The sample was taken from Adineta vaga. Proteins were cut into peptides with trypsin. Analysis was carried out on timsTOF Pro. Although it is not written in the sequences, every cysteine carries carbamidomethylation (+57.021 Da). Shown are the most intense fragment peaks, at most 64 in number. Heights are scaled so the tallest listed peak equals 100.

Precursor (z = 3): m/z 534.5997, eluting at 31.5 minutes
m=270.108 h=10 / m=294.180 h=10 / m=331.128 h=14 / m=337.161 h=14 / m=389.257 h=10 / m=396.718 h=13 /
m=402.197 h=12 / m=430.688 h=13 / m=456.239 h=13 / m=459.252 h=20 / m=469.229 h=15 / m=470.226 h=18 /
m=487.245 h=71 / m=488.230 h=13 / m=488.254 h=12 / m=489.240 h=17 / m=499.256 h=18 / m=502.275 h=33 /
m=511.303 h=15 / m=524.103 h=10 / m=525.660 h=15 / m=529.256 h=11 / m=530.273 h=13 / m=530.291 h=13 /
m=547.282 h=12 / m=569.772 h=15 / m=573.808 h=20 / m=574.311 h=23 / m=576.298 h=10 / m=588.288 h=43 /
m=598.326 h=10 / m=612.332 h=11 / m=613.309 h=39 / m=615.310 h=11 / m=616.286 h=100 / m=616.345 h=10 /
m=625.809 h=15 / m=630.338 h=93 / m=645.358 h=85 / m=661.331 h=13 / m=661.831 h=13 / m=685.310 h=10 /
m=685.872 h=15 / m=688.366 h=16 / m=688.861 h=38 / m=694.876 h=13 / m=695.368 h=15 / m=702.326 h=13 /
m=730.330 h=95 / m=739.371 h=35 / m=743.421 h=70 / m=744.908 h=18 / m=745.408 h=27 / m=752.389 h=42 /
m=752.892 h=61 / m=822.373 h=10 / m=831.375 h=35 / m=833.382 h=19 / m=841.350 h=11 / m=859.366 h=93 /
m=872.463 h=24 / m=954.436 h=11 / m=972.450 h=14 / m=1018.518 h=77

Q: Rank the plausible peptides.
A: RGWSENEIQAHFK
Confidence: very strong, 99%
Also possible: none close

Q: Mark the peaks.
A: 294.180 = y2, 331.128 = int. SEN, 337.161 = int. QAH, 469.229 = b4-H2O, 487.245 = b4, 502.275 = y4, 588.288 = a5, 613.309 = y5-NH3, 616.286 = b5, 630.338 = y5, 730.330 = b6, 743.421 = y6, 831.375 = a7, 841.350 = b7-H2O, 859.366 = b7, 872.463 = y7, 954.436 = b8-H2O, 972.450 = b8

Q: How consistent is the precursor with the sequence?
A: The mass error is +1.6 ppm, as the calculated m/z is 534.5988.

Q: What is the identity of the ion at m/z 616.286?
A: The m/z 616.286 peak is b5, meaning the first 5 residues (RGWSE), charge 1+.

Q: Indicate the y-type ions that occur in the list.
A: y2, y4, y5, y6 and y7.